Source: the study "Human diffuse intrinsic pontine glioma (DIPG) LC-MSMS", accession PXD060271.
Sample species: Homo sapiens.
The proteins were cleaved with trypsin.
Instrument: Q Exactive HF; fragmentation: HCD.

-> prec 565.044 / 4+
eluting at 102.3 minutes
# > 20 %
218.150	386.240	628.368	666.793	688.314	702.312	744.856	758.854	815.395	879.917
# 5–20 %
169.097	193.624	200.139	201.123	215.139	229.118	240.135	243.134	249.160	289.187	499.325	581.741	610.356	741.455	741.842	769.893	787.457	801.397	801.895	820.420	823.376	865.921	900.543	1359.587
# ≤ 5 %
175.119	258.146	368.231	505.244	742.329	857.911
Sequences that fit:
* LYNNITFEELGALLEIPAAK + a potassium ion in place of a proton (+37.956 Da) (site open) [uncertain]
Peak assignments:
- 193.624: y4(2+)
- 200.139: y2-H2O
- 201.123: y2-NH3
- 218.150: y2
- 240.135: PAA internal
- 249.160: a2
- 289.187: y3
- 368.231: y4-H2O
- 386.240: y4
- 499.325: y5
- 505.244: b4
- 610.356: y6-H2O
- 628.368: y6
- 741.455: y7
- 769.893: y14(2+)
- 820.420: y15(2+)